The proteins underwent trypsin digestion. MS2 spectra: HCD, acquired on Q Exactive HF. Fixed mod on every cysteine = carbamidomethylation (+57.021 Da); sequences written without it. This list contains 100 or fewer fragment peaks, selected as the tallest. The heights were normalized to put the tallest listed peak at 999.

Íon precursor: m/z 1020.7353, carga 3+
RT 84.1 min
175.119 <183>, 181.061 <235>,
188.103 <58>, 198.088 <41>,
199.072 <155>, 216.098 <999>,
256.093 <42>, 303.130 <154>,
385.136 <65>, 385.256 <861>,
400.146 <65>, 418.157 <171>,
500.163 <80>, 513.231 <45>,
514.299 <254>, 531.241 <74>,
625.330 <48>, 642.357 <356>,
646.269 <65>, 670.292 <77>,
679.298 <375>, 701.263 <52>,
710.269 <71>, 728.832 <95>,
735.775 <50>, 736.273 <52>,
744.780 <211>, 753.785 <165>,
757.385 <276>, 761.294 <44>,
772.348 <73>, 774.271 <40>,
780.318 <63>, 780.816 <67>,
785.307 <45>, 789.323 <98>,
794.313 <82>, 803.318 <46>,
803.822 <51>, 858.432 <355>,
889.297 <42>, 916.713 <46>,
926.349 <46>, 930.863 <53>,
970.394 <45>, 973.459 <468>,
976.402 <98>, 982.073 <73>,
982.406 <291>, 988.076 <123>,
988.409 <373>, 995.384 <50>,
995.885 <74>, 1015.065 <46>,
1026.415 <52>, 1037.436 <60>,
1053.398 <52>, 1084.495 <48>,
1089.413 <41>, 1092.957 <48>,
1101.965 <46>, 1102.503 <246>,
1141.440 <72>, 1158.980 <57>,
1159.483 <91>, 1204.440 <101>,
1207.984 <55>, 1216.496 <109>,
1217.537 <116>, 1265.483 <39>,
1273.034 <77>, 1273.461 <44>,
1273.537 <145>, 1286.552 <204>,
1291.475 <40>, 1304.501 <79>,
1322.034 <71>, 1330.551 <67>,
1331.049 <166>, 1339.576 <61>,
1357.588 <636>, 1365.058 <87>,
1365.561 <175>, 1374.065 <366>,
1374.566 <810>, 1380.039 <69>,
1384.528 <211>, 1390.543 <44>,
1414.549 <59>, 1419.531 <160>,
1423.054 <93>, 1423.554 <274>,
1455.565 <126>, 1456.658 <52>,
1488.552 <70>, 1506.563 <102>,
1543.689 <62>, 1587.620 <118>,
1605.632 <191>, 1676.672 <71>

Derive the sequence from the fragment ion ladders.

The 3+ precursor at m/z 1020.7353 corresponds to a neutral mass of 3059.184 Da.

With water plus a proton (19.018) as the starting point, the y ladder from the C-terminus reads:
y1 175.119: +156.101 = R
y3 385.256: +210.137 = a gap (could be L/I + P, in either order)
y4 514.299: +129.043 = E
y5 642.357: +128.058 = Q
y6 757.385: +115.028 = D
y7 858.432: +101.047 = T
y8 973.459: +115.027 = D
y9 1102.503: +129.044 = E
y10 1217.537: +115.034 = D
y11 1384.528: +166.991 = S(+79.97)
y12 1455.565: +71.037 = A
From the last y ion up to MH+: 1604.63 = an unassigned stretch

Starting from a proton (1.007), the b series reads from the N-terminus:
b2 216.098: +215.091 = a gap (could be N + T, or Q + S, in either order)
b3 303.130: +87.032 = S
b4 418.157: +115.027 = D
b5 531.241: +113.084 = L/I
b6 646.269: +115.028 = D
b7 761.294: +115.025 = D
b9 1026.415: +265.121 = a gap (could be H + Q, in either order)
b10 1141.440: +115.025 = D
b11 1304.501: +163.061 = Y
b12 1419.531: +115.030 = D
b13 1506.563: +87.032 = S
b14 1605.632: +99.069 = V
b15 1676.672: +71.040 = A

Sequence with mass gaps: <215.091>SDLDD<265.121>DYDSVAS[Phospho]DEDTDQE<210.137>R. I and L are not distinguished.

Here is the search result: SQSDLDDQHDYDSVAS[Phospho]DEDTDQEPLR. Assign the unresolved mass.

- SQ: calculated 215.091, observed 215.091
- QH: calculated 265.117, observed 265.121
- PL: calculated 210.137, observed 210.137
Its calculated mass is 3059.179 Da, and the precursor gives 3059.184.

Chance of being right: 0.99
Marked peaks: y1 175.12, a2 188.10, b2-H2O 198.09, b2-NH3 199.07, b2 216.10, b3 303.13, y3 385.26, b4-H2O 400.15, b4 418.16, b5-H2O 513.23, y4 514.30, b5 531.24, y5-NH3 625.33, y5 642.36, b6 646.27, y12-H3PO4++ 679.30, b12-H2O++ 701.26, b12++ 710.27, y13-H3PO4++ 728.83, b13-H2O++ 744.78, b13++ 753.79, y6 757.39, b7 761.29, y14-H3PO4++ 772.35, b14-H2O++ 794.31, b14++ 803.32, b14++ iso1 803.82, y7 858.43, b17-H3PO4++ 930.86, y8 973.46, precursor-H3PO4+++ 988.08, precursor-H3PO4+++ iso1 988.41, b18-H3PO4++ 995.38, b18-H3PO4++ iso1 995.89, precursor-NH3+++ 1015.07, b9 1026.42, y18-H3PO4++ 1037.44, y9-H2O 1084.50, y9 1102.50, b10 1141.44, y20-H3PO4++ 1158.98, y20-H3PO4++ iso1 1159.48, y21-H3PO4++ 1216.50, y10 1217.54, y21++ 1265.48, y22-H3PO4++ 1273.03, y22-H3PO4++ iso1 1273.54, y11-H3PO4 1286.55, b11 1304.50, y22++ 1322.03, y23-H3PO4++ 1330.55, y23-H3PO4++ iso1 1331.05, y12-H3PO4 1357.59, y24-H3PO4++ 1374.07, y24-H3PO4++ iso1 1374.57, y11 1384.53, y24-NH3++ 1414.55, b12 1419.53, y24++ 1423.05, y24++ iso1 1423.55, y12 1455.57, y13-H3PO4 1456.66, b13-H2O 1488.55, b13 1506.56, y14-H3PO4 1543.69, b14-H2O 1587.62, b14 1605.63, b15 1676.67